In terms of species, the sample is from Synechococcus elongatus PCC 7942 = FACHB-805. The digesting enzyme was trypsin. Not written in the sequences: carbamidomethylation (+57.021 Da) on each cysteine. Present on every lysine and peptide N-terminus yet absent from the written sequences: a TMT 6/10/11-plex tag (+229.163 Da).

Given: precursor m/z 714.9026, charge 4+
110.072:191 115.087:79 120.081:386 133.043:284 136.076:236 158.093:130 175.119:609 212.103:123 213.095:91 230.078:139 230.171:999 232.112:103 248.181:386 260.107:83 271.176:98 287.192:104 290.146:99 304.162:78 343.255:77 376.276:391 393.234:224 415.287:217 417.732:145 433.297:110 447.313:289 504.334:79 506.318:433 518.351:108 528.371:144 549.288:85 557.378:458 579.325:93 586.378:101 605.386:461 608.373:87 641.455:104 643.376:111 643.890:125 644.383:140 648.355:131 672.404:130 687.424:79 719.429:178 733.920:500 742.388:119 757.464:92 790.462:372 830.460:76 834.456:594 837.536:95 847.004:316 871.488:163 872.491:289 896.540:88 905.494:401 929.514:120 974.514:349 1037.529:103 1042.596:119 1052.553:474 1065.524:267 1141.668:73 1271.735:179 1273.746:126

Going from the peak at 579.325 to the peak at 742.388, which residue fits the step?
Delta = 163.063; match: tyrosine (Y) (residue mass 163.063).

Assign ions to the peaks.
230.171 whole tag
175.119 y_1
834.456 b_5
733.920 y_11 2+
1052.553 y_9
605.386 b_3
506.318 b_2
905.494 b_6
120.081 immonium F
790.462 y_12 2+
847.004 y_13 2+
133.043 immonium C(cam)
1065.524 b_7
136.076 immonium Y
393.234 b_1
415.287 internal-GK
719.429 b_4
528.371 internal-LGK
230.078 internal-ND
158.093 y_1-NH3
212.103 internal-PN
742.388 y_6
641.455 internal-LLGK
1037.529 a_7
232.112 internal-CV-CO
579.325 y_5
896.540 y_14 2+
260.107 internal-CV

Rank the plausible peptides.
1. YLVNDACVLLGKPNVYGSIFR (0.99)